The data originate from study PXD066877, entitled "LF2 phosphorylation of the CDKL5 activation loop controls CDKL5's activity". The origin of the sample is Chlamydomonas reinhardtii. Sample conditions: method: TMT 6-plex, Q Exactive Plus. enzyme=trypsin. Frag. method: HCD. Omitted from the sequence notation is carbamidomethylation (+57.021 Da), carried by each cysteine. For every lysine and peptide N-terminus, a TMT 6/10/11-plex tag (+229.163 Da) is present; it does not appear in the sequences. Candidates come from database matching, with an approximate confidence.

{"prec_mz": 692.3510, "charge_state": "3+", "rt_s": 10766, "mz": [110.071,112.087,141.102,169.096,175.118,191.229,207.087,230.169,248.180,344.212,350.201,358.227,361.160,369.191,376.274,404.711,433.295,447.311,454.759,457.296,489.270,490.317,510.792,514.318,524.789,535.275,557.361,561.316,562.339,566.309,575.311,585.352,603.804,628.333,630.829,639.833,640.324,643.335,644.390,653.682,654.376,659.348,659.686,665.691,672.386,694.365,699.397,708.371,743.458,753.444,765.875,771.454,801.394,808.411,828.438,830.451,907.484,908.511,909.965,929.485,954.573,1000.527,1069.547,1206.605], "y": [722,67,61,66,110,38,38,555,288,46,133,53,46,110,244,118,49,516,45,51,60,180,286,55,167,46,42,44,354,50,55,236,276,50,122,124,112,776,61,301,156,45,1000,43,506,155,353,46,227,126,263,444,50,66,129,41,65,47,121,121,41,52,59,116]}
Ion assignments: 110.071: immonium H; 230.169: intact tag; 344.212: b2; 350.201: y4++; 376.274: y1; 447.311: y2; 454.759: b8++; 457.296: b3; 489.270: b9-H3PO4++; 514.318: b4; 524.789: b10-H3PO4++; 535.275: y8-H3PO4++; 557.361: a5; 562.339: y3; 575.311: b11-H3PO4++; 585.352: b5; 603.804: y9-H3PO4++; 639.833: b12-H3PO4++; 644.390: a6; 654.376: b6-H2O; 659.686: precursor-H3PO4+++; 672.386: b6; 699.397: y4; 743.458: a7; 753.444: b7-H2O; 765.875: b14-H3PO4++; 771.454: b7; 801.394: b15-H3PO4++; 828.438: y5; 908.511: b8; 929.485: y6; 1000.527: y7; 1069.547: y8-H3PO4; 1206.605: y9-H3PO4
Candidate: GGLGASVHS[Phospho]ATEHDAK
Confidence: confident, 99%
Mods: phosphorylation on S9
Precursor mass error: +3.0 ppm
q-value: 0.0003
Observed mass: 2074.031 Da
Residues the ladder does not order: G1-G2